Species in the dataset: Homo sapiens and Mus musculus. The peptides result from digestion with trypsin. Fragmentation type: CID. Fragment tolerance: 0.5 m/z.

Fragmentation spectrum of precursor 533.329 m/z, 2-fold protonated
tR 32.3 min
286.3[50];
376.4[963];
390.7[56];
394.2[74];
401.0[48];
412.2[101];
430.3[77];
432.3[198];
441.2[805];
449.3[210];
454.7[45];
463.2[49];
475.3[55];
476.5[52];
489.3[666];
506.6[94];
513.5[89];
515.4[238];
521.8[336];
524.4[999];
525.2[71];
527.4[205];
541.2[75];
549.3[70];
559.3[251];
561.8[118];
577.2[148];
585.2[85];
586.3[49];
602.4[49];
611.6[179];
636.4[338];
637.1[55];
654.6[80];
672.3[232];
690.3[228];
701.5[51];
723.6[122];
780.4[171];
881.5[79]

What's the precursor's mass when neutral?
From (m/z − 1.00728) × 2 we get 1064.643 Da.

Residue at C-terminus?
Lysine, i.e. K.

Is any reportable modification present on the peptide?
Yes, record a TMT 6/10/11-plex tag on K8.

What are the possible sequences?
IATGSFLK(+229.16) (confident, 99%)

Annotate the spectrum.
286.3 = b3 | 390.7 = y5++ | 412.2 = b5-H2O | 430.3 = b5 | 432.3 = y6-H2O++ | 441.2 = y6++ | 489.3 = y2 | 524.4 = prec-H2O++ | 549.3 = a6 | 559.3 = b6-H2O | 577.2 = b6 | 636.4 = y3 | 672.3 = b7-H2O | 690.3 = b7 | 780.4 = y5 | 881.5 = y6

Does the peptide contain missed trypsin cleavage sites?
Missed sites: 0.

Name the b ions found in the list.
b3, b5, b6 and b7.